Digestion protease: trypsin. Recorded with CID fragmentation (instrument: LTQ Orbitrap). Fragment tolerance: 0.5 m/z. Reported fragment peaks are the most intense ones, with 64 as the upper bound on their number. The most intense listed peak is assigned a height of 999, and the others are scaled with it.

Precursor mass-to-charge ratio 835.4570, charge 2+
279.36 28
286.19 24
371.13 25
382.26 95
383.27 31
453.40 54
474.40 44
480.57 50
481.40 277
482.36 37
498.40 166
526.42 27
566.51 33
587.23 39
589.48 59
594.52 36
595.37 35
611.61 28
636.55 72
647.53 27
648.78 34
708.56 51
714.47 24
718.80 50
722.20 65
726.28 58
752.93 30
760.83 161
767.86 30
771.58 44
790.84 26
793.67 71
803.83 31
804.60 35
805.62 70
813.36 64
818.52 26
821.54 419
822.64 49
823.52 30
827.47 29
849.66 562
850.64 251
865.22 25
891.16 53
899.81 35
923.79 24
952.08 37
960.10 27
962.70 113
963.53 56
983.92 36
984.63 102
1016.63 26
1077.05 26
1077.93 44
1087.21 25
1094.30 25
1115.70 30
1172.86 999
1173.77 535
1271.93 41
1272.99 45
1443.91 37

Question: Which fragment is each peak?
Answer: 474.40 -> y3 | 589.48 -> y4 | 849.66 -> y6 | 962.70 -> y7 | 1172.86 -> y9 | 1271.93 -> y10 | 636.55 -> y10++ | 722.20 -> y12++ | 771.58 -> y13++ | 498.40 -> b6 | 708.56 -> b8 | 821.54 -> b9 | 382.26 -> b5-NH3 | 481.40 -> b6-NH3 | 804.60 -> b9-NH3 | 793.67 -> a9 | 383.27 -> b5-NH3 isotope | 482.36 -> b6-NH3 isotope | 822.64 -> b9 isotope | 850.64 -> y6 isotope | 963.53 -> y7 isotope | 1173.77 -> y9 isotope

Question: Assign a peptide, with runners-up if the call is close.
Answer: GAVGNVPLLPYDWIR (99%)